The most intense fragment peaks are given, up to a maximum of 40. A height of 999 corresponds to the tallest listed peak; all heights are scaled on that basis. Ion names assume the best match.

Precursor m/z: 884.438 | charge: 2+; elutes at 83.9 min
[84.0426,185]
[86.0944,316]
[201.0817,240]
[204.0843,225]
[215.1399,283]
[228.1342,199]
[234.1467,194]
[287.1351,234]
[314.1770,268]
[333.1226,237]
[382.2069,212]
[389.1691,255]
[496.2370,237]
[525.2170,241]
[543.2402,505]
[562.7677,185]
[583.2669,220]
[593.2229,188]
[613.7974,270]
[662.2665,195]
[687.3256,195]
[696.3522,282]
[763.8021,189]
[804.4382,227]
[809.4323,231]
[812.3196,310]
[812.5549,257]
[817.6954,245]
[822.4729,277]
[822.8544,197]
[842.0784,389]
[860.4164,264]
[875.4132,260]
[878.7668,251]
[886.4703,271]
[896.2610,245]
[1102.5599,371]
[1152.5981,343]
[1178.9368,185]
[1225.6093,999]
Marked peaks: 84.04 is immonium E-H2O; 86.09 is immonium L/I; 234.15 is y2; 314.18 is b3; 496.24 is y4; 543.24 is b5; 583.27 is y5; 696.35 is y6; 809.43 is y7; 875.41 is precursor-H2O++; 1225.61 is y11
Candidate sequences:
1) EALNDPGDFLLSDFSK - fairly high
Mods: none; Formula: C79H118N18O28; Calculated monoisotopic mass: 1766.8363 Da; Backbone bonds with an ion: 7 of 15; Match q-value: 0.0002; Protein: E1 ubiquitin-activating enzyme (L484_011695, W9QQR2); Location: 346-361; Measured neutral mass: 1766.861 Da; Residues the ladder does not order: E1-L3, N4-D5, P6-F9, D13-F14, S15-K16

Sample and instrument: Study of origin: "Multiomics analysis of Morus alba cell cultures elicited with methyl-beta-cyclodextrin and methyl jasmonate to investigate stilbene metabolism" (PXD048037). Biological source: Morus alba. Experimental condition: material: suspension culture cells; extract: total protein, phenol extraction, tryptic digest; time: 48 h. The peptides come from proteins digested with trypsin. MS2 spectra: CID, acquired on 6550 iFunnel Q-TOF LC/MS.